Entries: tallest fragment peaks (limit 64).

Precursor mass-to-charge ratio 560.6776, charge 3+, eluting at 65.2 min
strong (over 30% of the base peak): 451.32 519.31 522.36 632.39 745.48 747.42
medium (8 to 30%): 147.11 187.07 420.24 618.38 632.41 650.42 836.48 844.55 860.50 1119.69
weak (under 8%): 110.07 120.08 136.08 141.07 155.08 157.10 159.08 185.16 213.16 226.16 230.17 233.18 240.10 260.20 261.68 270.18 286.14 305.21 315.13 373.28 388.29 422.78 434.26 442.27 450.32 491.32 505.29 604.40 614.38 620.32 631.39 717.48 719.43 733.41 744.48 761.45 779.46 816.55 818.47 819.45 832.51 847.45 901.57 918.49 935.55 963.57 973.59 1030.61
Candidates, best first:
#1 [TMTpro]-DVILVGEQAK[TMTpro]: near certain
Modified residues: a TMTpro tag on the N-terminus and a TMTpro tag on K10
Chemical formula: C63[13C]14H132N14[15N]4O22
Error: -0.3 ppm
Matched intensity: 72%
Bonds covered: 9 of 9
Measured neutral mass: 1679.011 Da
Marked peaks:
| m/z | ion |
|---|---|
| 451.32 | y1 |
| 226.16 | y1^2 |
| 522.36 | y2 |
| 261.68 | y2^2 |
| 650.42 | y3 |
| 779.46 | y4 |
| 836.48 | y5 |
| 935.55 | y6 |
| 420.24 | b1 |
| 519.31 | b2 |
| 632.39 | b3 |
| 745.48 | b4 |
| 844.55 | b5 |
| 901.57 | b6 |
| 1030.61 | b7 |
| 632.41 | y3-H2O |
| 761.45 | y4-H2O |
| 818.47 | y5-H2O |
| 819.45 | y5-NH3 |
| 614.38 | b3-H2O |
| 491.32 | a2 |
| 604.40 | a3 |
| 717.48 | a4 |
| 816.55 | a5 |
| 157.10 | VG internal |
| 159.08 | GE-CO internal |
| 185.16 | VI-CO internal |
| 187.07 | GE internal |
| 213.16 | VI internal |
| 270.18 | LVG internal |
| 286.14 | VGE internal |
| 315.13 | GEQ internal |
| 305.21 | cleaved tag |

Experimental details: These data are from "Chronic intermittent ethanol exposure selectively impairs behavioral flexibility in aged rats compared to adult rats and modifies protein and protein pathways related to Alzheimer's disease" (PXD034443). The specimen is from Rattus norvegicus. Sample conditions: material: hippocampus; time: aged (70 weeks old at start); tmt mix: ethanol gavage and water gavage rats; fraction: 1. Protease for the digest: trypsin. Note that the instrument was Q Exactive HF.